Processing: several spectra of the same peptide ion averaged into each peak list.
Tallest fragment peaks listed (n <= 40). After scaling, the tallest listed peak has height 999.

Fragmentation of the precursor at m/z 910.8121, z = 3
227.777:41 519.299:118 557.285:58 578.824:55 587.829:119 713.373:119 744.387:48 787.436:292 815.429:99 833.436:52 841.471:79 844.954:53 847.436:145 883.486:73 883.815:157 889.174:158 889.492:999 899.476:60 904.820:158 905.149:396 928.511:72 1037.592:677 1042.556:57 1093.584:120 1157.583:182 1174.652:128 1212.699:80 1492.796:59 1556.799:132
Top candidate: RNM(ox)INVALNN(deam)GTLQHPVKGVHTGSR, probability 0.90
PTMs: oxidation on M3 and deamidation on N10 | Calculated mass: 2729.4144 Da | Intensity explained: 87% | Protein match: Small ribosomal subunit protein uS5 (rpsE, P0A7W1)
Fragment assignments:
m/z 889.492: parent-CH4SO+++
m/z 1037.592: y10
m/z 905.149: parent-NH3+++
m/z 787.436: y15++
m/z 1157.583: b10
m/z 904.820: parent-H2O+++
m/z 847.436: b15++
m/z 1556.799: b14
m/z 1174.652: y11
m/z 1093.584: b10-CH4SO
m/z 713.373: y7
m/z 587.829: y11++
m/z 519.299: y10++
m/z 815.429: b7
m/z 841.471: y8
m/z 928.511: b8
m/z 1492.796: b14-CH4SO
m/z 557.285: y5
m/z 1042.556: b9
m/z 578.824: y11-H2O++
m/z 844.954: y16++
m/z 744.387: b6

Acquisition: Biological source: Escherichia coli. Fragmentation: HCD.